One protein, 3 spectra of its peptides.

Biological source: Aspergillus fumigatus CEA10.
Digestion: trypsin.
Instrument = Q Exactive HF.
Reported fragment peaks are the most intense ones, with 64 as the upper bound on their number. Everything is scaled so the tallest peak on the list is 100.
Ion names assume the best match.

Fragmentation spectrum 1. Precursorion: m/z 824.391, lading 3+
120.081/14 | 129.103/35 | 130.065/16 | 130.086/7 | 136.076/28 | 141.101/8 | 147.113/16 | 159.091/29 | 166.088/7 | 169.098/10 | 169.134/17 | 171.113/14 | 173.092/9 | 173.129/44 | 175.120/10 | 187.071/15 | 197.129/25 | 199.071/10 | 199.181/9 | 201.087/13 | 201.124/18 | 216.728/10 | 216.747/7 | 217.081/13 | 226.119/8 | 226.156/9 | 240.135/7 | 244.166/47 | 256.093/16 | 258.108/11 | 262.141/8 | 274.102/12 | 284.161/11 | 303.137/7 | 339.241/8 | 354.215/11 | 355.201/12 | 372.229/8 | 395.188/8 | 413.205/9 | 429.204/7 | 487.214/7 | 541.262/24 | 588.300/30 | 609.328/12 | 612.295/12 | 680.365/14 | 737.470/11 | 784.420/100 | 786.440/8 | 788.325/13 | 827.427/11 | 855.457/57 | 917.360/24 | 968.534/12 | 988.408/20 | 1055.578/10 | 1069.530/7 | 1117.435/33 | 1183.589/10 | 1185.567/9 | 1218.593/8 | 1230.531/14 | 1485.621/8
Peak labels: 129.103 (y1-H2O) | 130.086 (y1-NH3) | 141.101 (int AP-CO) | 147.113 (y1) | 159.091 (immonium W) | 169.098 (int AP) | 169.134 (int PV-CO) | 171.113 (int LG) | 173.092 (int EA-CO) | 173.129 (int SI-CO) | 187.071 (int GE) | 197.129 (int PV) | 199.071 (int ES-H2O) | 201.087 (int EA) | 201.124 (int SI) | 217.081 (int ES) | 226.119 (int QP) | 226.156 (y2-H2O) | 240.135 (b2-NH3) | 244.166 (y2) | 256.093 (int GES-H2O) | 258.108 (int EQ) | 274.102 (int GES) | 284.161 (int PVS) | 354.215 (y3-H2O) | 355.201 (y3-NH3) | 372.229 (y3) | 413.205 (int PVSE) | 487.214 (b4) | 541.262 (int PVSEQ) | 588.300 (y5) | 784.420 (y7) | 788.325 (b6) | 855.457 (y8) | 917.360 (b7) | 968.534 (y9) | 988.408 (b8) | 1055.578 (y10) | 1117.435 (b9) | 1230.531 (b10) | 1485.621 (b13-H2O)
Shortlist: {"KQDDDWEAELGESIAPVSEQPK": "99%"}

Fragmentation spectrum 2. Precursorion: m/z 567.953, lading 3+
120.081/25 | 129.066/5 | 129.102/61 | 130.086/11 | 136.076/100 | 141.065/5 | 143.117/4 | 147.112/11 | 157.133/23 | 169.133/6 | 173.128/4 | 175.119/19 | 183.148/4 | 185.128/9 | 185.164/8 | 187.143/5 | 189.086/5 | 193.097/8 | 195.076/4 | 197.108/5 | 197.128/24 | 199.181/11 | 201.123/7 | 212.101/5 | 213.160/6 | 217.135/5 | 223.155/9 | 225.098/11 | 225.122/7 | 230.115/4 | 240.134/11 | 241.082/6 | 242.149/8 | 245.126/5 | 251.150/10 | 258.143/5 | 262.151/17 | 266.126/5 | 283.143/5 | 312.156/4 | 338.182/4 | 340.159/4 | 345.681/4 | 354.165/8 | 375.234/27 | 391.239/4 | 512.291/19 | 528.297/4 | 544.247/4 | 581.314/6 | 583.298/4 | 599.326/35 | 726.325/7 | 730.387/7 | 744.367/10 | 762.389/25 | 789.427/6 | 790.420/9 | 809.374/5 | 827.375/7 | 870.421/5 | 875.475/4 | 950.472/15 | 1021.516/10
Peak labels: 136.076 (immonium Y) | 173.128 (int IS-CO) | 175.119 (y1) | 197.128 (a2) | 201.123 (int IS) | 223.155 (int HI-CO) | 225.098 (int SH) | 225.122 (b2) | 240.134 (int EK-H2O) | 245.126 (y2-NH3) | 251.150 (int HI) | 258.143 (int EK) | 262.151 (y2) | 338.182 (int SHI) | 354.165 (b3) | 375.234 (y3) | 512.291 (y4) | 581.314 (y5-H2O) | 599.326 (y5) | 726.325 (b6) | 744.367 (y6-H2O) | 762.389 (y6) | 809.374 (b7-H2O) | 827.375 (b7) | 875.475 (y7)
Shortlist: {"[Gln->pyro-Glu]-QLEEKDTLYSHISR": "99%"}

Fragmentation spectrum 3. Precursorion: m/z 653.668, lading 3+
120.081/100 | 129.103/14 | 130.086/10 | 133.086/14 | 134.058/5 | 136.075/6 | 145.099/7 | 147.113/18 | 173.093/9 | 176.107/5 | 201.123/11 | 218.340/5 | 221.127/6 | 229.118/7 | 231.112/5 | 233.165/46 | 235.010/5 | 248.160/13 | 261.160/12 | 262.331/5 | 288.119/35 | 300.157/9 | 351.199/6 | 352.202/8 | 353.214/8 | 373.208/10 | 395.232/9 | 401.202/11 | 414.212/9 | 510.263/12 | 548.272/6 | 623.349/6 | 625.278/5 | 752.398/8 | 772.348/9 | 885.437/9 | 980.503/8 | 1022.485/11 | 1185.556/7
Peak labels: 120.081 (immonium F) | 129.103 (y1-H2O) | 130.086 (y1-NH3) | 136.075 (immonium Y) | 145.099 (int TA-CO) | 147.113 (y1) | 173.093 (int TA) | 201.123 (int DI-CO) | 229.118 (int DI) | 233.165 (a2) | 248.160 (y2) | 261.160 (b2) | 288.119 (int TAD) | 300.157 (int ADI) | 395.232 (y3) | 401.202 (int TADI) | 414.212 (int IYH) | 510.263 (y4) | 548.272 (b5) | 625.278 (y5) | 772.348 (y6) | 885.437 (y7) | 1022.485 (y8) | 1185.556 (y9)
Shortlist: {"IFTADIIYHLFDDFTK": "99%"}

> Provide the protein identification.
Eukaryotic translation initiation factor 5B (KXV57_009449, A0A8H4ICF4).

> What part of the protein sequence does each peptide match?
KQDDDWEAELGESIAPVSEQPK (10-31), IFTADIIYHLFDDFTK (901-916), QLEEKDTLYSHISR (1023-1036).

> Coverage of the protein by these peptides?
That is 52 of 1068 residues, so 5%.